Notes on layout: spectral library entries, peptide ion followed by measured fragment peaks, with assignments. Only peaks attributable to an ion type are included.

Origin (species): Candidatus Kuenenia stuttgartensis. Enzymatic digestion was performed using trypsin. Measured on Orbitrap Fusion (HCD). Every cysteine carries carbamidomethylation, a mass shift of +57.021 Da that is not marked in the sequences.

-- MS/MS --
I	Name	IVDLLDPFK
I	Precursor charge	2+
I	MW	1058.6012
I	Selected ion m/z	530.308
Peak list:
120.081:4 F immonium
129.103:3 y1-H2O
147.114:6 y1
185.166:74 a2
201.124:6 internal DL-CO
213.161:23 b2
217.135:6 internal PF-CO
229.119:7 internal DL
245.130:9 internal PF
294.182:7 y2
328.188:16 b3
342.204:3 internal DLL
373.225:4 y3-H2O
391.236:77 y3
457.231:3 internal DLLD
506.263:14 y4
619.348:12 y5
732.433:16 y6
830.432:2 y7-NH3
847.460:100 y7
946.529:24 y8
Certainty: confident, 99%

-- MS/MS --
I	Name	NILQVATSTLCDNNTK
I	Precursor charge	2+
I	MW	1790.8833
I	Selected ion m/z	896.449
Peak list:
200.140:89 a2
228.135:79 b2
242.151:35 internal LQ
341.220:58 b3
469.279:22 b4
476.248:19 y4
568.348:24 b5
591.276:13 y5
751.308:35 y6
864.393:20 y7
965.439:24 y8
1052.472:42 y9
1153.520:63 y10
1206.547:13 y11-H2O
1224.558:100 y11
1323.626:55 y12
1434.662:13 y13-NH3
1451.684:18 y13
1564.766:13 y14
Certainty: confident, 99%